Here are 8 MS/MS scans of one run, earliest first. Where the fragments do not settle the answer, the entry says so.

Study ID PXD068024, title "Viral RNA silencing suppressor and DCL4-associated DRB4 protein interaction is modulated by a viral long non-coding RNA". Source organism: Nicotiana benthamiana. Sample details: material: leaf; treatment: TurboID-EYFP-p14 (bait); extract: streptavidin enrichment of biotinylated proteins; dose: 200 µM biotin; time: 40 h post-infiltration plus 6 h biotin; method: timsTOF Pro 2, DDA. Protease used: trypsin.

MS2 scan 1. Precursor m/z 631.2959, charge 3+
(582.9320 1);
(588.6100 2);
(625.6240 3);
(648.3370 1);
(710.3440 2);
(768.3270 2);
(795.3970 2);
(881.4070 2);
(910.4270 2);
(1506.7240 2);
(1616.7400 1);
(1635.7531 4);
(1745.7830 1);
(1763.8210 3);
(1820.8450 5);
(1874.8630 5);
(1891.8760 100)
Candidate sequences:
#1 AGQESH(ox)AAITDFDRTEK, probability 70%
Fragment annotation:
m/z 1891.8760: prec
m/z 1820.8450: y16
m/z 1635.7531: y14
m/z 1763.8210: y15
m/z 625.6240: prec-17(3+)
m/z 1506.7240: y13
m/z 881.4070: b9
m/z 795.3970: y6
m/z 768.3270: b8
m/z 710.3440: y12(2+)
m/z 588.6100: y15(3+)
m/z 910.4270: y7
m/z 1616.7400: b15
m/z 648.3370: y5
m/z 1745.7830: b16

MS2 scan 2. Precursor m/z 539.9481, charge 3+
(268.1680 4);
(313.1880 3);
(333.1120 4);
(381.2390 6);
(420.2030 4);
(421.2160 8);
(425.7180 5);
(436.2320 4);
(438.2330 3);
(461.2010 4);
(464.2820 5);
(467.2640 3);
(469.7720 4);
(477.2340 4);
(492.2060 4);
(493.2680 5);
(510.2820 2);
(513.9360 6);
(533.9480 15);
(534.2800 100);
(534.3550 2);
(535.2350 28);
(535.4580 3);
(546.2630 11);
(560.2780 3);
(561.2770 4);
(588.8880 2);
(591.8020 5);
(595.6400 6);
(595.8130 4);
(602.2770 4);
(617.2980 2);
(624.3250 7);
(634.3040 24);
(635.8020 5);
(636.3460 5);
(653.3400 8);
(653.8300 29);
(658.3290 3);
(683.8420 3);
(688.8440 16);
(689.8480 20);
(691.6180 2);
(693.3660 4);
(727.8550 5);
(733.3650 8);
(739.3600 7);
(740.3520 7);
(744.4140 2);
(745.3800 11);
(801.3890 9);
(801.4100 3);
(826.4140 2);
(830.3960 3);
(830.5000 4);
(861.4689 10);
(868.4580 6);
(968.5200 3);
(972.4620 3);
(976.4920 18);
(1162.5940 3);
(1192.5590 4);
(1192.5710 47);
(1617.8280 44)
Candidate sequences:
#1 QLALTDDKVVN(deam)GESK, probability 98%
Elemental formula: C68H116N18O27; Calculated monoisotopic mass: 1616.8257 Da; Precursor mass error: -2.0 ppm; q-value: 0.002; Order not fixed by the main ion series: G12-K15
Fragment annotation:
m/z 534.2800: prec-17(3+)
m/z 1192.5710: y11
m/z 1617.8280: prec
m/z 535.2350: y5
m/z 634.3040: y6
m/z 976.4920: y9
m/z 688.8440: y13(2+)
m/z 533.9480: prec-18(3+)
m/z 546.2630: y10(2+)
m/z 745.3800: y14(2+)
m/z 861.4689: y8
m/z 653.3400: y12(2+)
m/z 733.3650: y7
m/z 624.3250: b6-18
m/z 739.3600: b7-18
m/z 740.3520: b7-17
m/z 868.4580: b8-17
m/z 727.8550: b14-17(2+)
m/z 420.2030: y4
m/z 683.8420: b13-18(2+)
m/z 313.1880: b3

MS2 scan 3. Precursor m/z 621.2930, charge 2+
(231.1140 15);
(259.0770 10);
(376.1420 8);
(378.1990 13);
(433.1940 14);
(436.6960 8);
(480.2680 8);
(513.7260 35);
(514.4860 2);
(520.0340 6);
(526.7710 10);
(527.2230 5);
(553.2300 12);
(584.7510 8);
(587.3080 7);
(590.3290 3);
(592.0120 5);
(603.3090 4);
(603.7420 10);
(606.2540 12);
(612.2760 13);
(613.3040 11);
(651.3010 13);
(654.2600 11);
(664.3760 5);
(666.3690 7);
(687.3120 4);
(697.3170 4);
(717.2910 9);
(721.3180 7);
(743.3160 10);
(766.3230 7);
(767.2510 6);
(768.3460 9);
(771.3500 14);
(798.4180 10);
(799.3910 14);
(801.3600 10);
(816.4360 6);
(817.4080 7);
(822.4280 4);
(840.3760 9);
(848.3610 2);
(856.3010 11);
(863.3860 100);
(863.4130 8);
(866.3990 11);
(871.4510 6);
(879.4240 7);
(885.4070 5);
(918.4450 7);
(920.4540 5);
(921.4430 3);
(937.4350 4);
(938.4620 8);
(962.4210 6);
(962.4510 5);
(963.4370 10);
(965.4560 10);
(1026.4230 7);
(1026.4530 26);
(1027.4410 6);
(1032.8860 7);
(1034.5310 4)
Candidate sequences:
#1 TLYPDEDM(ox)LK at M+1, probability 65%
Fragment annotation:
m/z 863.3860: y7
m/z 513.7260: y8(2+)
m/z 1026.4530: y8
m/z 651.3010: y5
m/z 378.1990: b3
m/z 612.2760: prec-17(2+)
m/z 766.3230: y6
m/z 962.4510: y8-64

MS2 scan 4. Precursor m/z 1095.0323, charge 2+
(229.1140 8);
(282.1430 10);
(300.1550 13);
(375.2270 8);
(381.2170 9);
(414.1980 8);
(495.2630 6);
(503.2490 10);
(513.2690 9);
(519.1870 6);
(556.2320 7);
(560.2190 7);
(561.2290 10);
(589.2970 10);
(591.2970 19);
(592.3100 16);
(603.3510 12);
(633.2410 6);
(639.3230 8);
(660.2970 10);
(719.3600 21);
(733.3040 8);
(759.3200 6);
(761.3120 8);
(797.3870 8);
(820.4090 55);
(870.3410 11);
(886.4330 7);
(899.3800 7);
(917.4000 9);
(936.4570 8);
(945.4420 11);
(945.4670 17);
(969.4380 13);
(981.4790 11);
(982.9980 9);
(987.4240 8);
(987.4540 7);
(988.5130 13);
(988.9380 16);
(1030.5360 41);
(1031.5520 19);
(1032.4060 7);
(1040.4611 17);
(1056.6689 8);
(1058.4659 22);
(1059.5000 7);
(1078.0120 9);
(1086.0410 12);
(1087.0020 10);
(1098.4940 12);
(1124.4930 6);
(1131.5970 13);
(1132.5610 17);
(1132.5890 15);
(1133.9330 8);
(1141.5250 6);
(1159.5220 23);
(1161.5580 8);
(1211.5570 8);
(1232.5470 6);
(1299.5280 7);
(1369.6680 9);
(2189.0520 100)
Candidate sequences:
#1 EVAVGGSSNDAATPITQSEEVK, probability 90%
Elemental formula: C90H149N25O38; Calculated monoisotopic mass: 2188.0495 Da; Precursor mass error: +0.2 ppm; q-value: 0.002; Order not fixed by the main ion series: E1-V2, V4-G6, S7-A11, P14-I15, S18-E19, E20-K22
Fragment annotation:
m/z 2189.0520: prec
m/z 820.4090: y7
m/z 1030.5360: y9
m/z 1159.5220: b13
m/z 1058.4659: b12
m/z 719.3600: y6
m/z 591.2970: y5
m/z 945.4670: y19(2+)
m/z 1040.4611: b12-18
m/z 969.4380: b11-18
m/z 1131.5970: y10
m/z 300.1550: b3
m/z 1086.0410: prec-18(2+)
m/z 282.1430: b3-18
m/z 381.2170: b4-18
m/z 1369.6680: b15
m/z 513.2690: b6
m/z 987.4240: b11
m/z 375.2270: y3
m/z 229.1140: b2
m/z 936.4570: y19-18(2+)
m/z 899.3800: b10-17
m/z 1141.5250: b13-18
m/z 495.2630: b6-18

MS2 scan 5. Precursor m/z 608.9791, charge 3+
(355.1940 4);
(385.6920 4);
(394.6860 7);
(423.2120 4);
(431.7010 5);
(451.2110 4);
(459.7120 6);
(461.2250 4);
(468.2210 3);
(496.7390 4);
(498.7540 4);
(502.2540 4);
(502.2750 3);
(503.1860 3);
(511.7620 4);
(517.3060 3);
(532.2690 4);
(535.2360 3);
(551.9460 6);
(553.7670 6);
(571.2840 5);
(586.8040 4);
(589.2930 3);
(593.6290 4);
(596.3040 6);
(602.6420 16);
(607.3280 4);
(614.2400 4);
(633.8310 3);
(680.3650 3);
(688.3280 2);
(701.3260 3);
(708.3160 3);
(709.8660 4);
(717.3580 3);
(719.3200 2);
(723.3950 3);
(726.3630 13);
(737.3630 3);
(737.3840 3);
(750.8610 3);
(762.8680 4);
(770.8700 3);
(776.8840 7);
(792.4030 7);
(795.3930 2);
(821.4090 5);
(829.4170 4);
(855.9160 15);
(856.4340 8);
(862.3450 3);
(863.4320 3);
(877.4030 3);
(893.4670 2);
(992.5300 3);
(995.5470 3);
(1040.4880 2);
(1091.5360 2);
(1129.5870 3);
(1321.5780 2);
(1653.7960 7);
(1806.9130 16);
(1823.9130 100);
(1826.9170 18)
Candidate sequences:
#1 LGTTQGHHSLWFSQPK at M+1, probability 99%
Elemental formula: C83H122N24O23; Calculated monoisotopic mass: 1822.9115 Da; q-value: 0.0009; Order not fixed by the main ion series: Q5-G6, S9-L10, W11-K16
Fragment annotation:
m/z 1823.9130: prec
m/z 602.6420: prec-18(3+)
m/z 855.9160: y15(2+)
m/z 726.3630: y12(2+)
m/z 1653.7960: y14
m/z 776.8840: y13(2+)
m/z 792.4030: y6
m/z 551.9460: y14(3+)
m/z 355.1940: b4-18
m/z 451.2110: b9-18(2+)
m/z 633.8310: y10(2+)
m/z 717.3580: y12-18(2+)
m/z 589.2930: y5-17
m/z 992.5300: y8
m/z 1129.5870: y9

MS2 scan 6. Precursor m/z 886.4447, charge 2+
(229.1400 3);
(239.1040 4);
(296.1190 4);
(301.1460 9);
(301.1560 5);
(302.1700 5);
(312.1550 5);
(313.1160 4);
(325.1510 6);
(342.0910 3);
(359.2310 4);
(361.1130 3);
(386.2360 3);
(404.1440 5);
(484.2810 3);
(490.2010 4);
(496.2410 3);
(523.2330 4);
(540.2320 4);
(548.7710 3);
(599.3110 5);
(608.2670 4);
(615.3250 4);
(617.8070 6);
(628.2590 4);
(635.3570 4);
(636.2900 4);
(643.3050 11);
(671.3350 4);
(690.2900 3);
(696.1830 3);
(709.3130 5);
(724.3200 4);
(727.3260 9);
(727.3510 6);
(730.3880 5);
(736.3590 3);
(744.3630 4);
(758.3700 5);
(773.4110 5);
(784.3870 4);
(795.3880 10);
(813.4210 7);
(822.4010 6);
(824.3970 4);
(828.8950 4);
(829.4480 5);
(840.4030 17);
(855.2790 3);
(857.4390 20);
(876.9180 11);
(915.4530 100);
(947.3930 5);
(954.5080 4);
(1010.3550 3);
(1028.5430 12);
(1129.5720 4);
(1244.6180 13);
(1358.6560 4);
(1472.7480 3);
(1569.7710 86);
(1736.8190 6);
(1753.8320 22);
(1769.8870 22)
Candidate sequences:
#1 VSNLNDTLPNSEEAIR, probability 90%
Elemental formula: C73H122N22O29; Calculated monoisotopic mass: 1770.8748 Da; Precursor mass error: +0.0 ppm; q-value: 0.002; Order not fixed by the main ion series: V1-N3, N10-R16
Fragment annotation:
m/z 915.4530: y8
m/z 857.4390: b8
m/z 840.4030: b8-17
m/z 1244.6180: y11
m/z 1028.5430: y9
m/z 643.3050: b6
m/z 301.1460: b3
m/z 727.3260: b7-17
m/z 599.3110: y5-18
m/z 829.4480: a8
m/z 1129.5720: y10
m/z 744.3630: b7
m/z 784.3870: y14-18(2+)
m/z 954.5080: b9
m/z 1358.6560: y12
m/z 628.2590: internal PNSEEA
m/z 736.3590: y13(2+)

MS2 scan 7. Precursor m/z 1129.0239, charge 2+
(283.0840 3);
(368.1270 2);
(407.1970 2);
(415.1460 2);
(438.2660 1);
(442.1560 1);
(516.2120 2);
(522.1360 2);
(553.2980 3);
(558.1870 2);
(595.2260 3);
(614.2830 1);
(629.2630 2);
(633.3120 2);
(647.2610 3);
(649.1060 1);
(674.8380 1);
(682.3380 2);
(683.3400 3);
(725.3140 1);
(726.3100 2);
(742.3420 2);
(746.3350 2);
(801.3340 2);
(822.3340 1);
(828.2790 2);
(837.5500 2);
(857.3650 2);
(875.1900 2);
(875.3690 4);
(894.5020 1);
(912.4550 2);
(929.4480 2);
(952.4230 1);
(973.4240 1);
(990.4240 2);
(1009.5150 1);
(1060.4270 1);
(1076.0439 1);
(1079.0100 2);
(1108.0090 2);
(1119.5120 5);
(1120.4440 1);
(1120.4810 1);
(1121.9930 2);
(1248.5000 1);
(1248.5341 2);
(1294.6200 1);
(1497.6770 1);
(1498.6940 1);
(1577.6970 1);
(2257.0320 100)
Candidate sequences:
#1 TSQNSELN(deam)NMQDLVEDYKK, probability 85%
Elemental formula: C93H149N25O38S; Calculated monoisotopic mass: 2256.0216 Da; Precursor mass error: +5.2 ppm; Order not fixed by the main ion series: T1-E6, N9-M10, L13-V14, Y17-K19
Fragment annotation:
m/z 875.3690: b8
m/z 553.2980: y4
m/z 647.2610: b6
m/z 682.3380: y5
m/z 742.3420: b7-18
m/z 857.3650: b8-18
m/z 629.2630: b6-18
m/z 1120.4810: prec-17(2+)
m/z 1120.4440: b10
m/z 438.2660: y3
m/z 1497.6770: y12
m/z 1009.5150: y8
m/z 894.5020: y7
m/z 1248.5000: b11

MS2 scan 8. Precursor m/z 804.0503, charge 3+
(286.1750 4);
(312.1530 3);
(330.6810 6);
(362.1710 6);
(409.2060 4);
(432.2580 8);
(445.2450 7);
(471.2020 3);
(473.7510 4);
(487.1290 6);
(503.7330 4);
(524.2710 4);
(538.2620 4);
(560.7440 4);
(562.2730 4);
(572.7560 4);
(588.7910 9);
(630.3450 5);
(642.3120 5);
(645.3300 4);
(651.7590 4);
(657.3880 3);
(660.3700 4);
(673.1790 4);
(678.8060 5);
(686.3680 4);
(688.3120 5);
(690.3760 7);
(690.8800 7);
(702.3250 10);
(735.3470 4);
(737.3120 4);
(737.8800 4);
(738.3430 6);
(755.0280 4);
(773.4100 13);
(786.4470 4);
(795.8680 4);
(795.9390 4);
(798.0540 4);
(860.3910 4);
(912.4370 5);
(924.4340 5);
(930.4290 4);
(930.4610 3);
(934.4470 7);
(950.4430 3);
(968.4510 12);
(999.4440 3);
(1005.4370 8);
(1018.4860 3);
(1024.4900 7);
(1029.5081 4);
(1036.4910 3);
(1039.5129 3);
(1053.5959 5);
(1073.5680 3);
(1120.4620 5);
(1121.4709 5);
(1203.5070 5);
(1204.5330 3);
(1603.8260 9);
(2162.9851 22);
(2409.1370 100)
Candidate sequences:
#1 FVDISKEDLELDDDDEVKER at M+1, probability 99%
Elemental formula: C102H161N25O42; Calculated monoisotopic mass: 2408.1231 Da; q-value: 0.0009; Order not fixed by the main ion series: F1-V2, I4-S5, E16-V17, K18-R20
Fragment annotation:
m/z 2409.1370: prec
m/z 2162.9851: y18
m/z 588.7910: b10(2+)
m/z 432.2580: y3
m/z 1005.4370: y8
m/z 934.4470: b8
m/z 690.3760: b6
m/z 1024.4900: y17(2+)
m/z 362.1710: b3
m/z 330.6810: y5(2+)
m/z 738.3430: y12(2+)
m/z 924.4340: y15(2+)
m/z 1121.4709: y9 isotope
m/z 1120.4620: y9
m/z 560.7440: y9(2+)
m/z 645.3300: b11(2+)
m/z 798.0540: prec-17(3+)
m/z 524.2710: b9(2+)
m/z 1029.5081: b9-18
m/z 795.8680: y13(2+)
m/z 860.3910: y14(2+)
m/z 660.3700: y5